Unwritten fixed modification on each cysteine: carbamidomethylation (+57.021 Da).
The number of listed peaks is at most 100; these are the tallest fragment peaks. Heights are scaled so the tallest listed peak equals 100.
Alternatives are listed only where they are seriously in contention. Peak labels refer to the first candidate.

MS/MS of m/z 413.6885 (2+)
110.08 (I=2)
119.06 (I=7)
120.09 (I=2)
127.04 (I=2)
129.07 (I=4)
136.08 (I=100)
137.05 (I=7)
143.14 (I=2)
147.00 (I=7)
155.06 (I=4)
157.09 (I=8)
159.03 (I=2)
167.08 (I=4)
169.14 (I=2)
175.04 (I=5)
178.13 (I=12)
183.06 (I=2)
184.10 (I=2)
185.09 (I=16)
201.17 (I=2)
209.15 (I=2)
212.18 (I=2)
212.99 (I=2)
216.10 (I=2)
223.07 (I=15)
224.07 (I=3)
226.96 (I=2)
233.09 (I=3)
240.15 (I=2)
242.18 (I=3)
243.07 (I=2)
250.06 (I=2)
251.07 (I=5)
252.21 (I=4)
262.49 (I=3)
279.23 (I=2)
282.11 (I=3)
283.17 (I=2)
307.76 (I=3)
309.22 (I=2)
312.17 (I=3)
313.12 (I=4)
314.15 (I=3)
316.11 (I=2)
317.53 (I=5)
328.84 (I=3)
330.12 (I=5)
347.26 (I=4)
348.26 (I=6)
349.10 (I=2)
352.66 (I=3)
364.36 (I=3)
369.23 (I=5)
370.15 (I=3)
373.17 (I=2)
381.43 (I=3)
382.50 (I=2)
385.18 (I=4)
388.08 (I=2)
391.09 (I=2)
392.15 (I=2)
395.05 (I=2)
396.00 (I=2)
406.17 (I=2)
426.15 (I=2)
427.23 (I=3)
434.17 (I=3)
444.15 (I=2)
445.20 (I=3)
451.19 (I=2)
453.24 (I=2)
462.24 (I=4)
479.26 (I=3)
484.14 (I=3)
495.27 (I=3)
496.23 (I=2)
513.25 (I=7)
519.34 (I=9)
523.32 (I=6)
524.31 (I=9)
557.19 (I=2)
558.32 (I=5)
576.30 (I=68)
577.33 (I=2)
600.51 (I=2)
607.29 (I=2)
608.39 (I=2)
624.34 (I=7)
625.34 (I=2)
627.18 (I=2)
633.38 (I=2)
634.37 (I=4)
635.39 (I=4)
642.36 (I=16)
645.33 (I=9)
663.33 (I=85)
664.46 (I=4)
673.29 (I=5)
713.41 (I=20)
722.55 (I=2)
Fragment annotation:
- 185.09: y1 +R[+10.0083]
- 348.26: y2 +Y
- 519.34: y4 +GN
- 576.30: y5 +G
- 663.33: y6 +S
- 251.07: b2 +YS
- 479.26: b5 +GGN
- 642.36: b6 +Y
- 645.33: y6-H2O
- 233.09: b2-H2O
- 624.34: b6-H2O
- 223.07: a2
- 577.33: y5 isotope
- 664.46: y6 isotope
Plausible peptides:
- YSGGNYR[+10.0083] - 0.99
Calculated mass: 825.3645 Da; Mass error: -2.5 ppm; Backbone bonds with an ion: 5 of 6; Source protein: RNA-binding protein 3 (RBM3, P98179); Organism: Homo sapiens; Measured neutral mass: 825.362 Da

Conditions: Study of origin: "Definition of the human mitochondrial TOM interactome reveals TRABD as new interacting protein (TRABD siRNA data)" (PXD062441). Material from Homo sapiens was analysed. Sample details: strain: HEK293 Flp-In T-REx; material: whole cell lysate; medium: SILAC DMEM high glucose with 10% dialyzed FBS; time: 72 h after siRNA transfection; silac mix: TRABD siRNA versus non-targeting siRNA. The peptides result from digestion with trypsin. These are HCD spectra acquired on Orbitrap Ascend. Fragment m/z values are accurate only to about 0.5.